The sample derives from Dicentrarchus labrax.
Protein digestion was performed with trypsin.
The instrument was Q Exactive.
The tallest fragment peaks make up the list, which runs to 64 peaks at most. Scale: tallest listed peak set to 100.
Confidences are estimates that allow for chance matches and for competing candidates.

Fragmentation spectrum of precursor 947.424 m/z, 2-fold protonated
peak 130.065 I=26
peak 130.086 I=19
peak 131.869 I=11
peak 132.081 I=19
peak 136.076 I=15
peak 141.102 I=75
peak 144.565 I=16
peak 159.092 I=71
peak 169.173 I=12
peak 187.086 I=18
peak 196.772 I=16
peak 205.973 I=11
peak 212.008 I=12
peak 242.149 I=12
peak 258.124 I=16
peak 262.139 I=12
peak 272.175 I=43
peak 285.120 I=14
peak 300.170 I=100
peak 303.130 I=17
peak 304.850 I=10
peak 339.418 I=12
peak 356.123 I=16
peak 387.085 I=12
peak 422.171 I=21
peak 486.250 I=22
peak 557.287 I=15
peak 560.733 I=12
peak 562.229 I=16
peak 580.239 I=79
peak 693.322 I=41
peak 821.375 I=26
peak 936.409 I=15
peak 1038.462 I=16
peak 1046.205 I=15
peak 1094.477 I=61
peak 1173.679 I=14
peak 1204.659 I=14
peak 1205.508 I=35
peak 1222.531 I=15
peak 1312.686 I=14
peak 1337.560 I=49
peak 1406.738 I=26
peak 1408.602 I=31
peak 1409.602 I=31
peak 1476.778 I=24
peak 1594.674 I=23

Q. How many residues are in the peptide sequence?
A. Residue count: 16.

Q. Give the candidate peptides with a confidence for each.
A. LWWADQGTDQIGTC[Carbamidomethyl]DK (confidence 99%)

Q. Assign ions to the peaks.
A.
130.086: y1-NH3
159.092: immonium W
242.149: internal-QI
258.124: internal-WA
262.139: y2
272.175: a2
300.170: b2
422.171: y3
486.250: b3
557.287: b4
562.229: y5-H2O
580.239: y5
693.322: y6
821.375: y7
936.409: y8
1094.477: y10
1205.508: y11-NH3
1222.531: y11
1337.560: y12
1408.602: y13
1409.602: y13 M+1
1594.674: y14

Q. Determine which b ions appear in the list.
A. b2, b3 and b4.

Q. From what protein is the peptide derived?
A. EGF-like domain-containing protein (LOC127371502, A0A8C4HG93), residues 1804 to 1819; number of other genes with the same peptide: 1.